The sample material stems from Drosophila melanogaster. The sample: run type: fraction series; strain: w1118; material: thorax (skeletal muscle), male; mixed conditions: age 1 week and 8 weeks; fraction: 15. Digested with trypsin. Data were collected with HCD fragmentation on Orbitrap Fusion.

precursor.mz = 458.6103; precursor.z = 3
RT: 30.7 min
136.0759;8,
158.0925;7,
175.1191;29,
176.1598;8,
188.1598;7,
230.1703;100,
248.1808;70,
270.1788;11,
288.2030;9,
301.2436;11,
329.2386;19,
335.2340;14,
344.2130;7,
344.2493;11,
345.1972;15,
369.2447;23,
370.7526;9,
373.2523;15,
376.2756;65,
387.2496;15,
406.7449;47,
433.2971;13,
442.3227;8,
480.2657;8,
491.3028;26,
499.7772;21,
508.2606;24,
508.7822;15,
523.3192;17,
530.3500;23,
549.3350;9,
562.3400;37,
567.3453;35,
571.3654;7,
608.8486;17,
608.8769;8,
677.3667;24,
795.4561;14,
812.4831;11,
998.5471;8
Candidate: [TMT6plex]-RPTLDADK[TMT6plex]
Certainty: near certain
Next best: none
Mods: a TMT 6/10/11-plex tag on the N-terminus and a TMT 6/10/11-plex tag on K8
Elemental formula: C54[13C]8H106N14[15N]2O18
Precursor error: +0.8 ppm
Bonds covered: 4 of 7
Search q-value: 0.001
Source protein: Protein movement modulator (Motor, Q9W5A5)
Organism: Drosophila melanogaster
Annotated peaks: 376.28: y1 +K[TMT6plex] | 491.30: y2 +D | 562.34: y3 +A | 677.37: y4 +D | 812.48: b5 | 406.74: b5^2+ | 998.55: b7 +AD | 499.78: b7^2+ | 567.35: b3-NH3 | 795.46: b5-NH3 | 230.17: tag ion